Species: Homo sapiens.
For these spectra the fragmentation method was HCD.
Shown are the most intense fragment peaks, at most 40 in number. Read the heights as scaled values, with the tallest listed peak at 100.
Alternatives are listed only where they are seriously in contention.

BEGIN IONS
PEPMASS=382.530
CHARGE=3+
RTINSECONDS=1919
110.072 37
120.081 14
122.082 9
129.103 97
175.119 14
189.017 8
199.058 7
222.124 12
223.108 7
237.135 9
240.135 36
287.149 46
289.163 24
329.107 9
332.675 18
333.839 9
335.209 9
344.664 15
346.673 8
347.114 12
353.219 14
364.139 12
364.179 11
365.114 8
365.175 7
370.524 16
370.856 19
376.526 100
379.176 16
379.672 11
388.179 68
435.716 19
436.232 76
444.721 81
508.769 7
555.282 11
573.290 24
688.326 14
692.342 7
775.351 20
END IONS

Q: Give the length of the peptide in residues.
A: Its length is 9 residues.

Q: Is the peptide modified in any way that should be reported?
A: Yes - acetylation on the N-terminus.

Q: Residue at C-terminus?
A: R, arginine.

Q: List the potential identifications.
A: [Acetyl]-SKLSDHFNR - very strong

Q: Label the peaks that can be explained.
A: 175.119 y1+, 289.163 y2+, 436.232 y3+, 344.664 y5++, 775.351 y6+, 388.179 y6++, 444.721 y7++, 508.769 y8++, 573.290 b5+, 287.149 b5++, 379.176 y6-H2O++, 435.716 y7-H2O++, 240.135 b2-H2O+, 353.219 b3-H2O+, 555.282 b5-H2O+, 692.342 b6-H2O+, 346.673 b6-H2O++, 376.526 precursor-H2O+++, 110.072 imm(H), 120.081 imm(F)

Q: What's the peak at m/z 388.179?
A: m/z 388.179 = y6++; the last 6 residues (SDHFNR), charge 2+.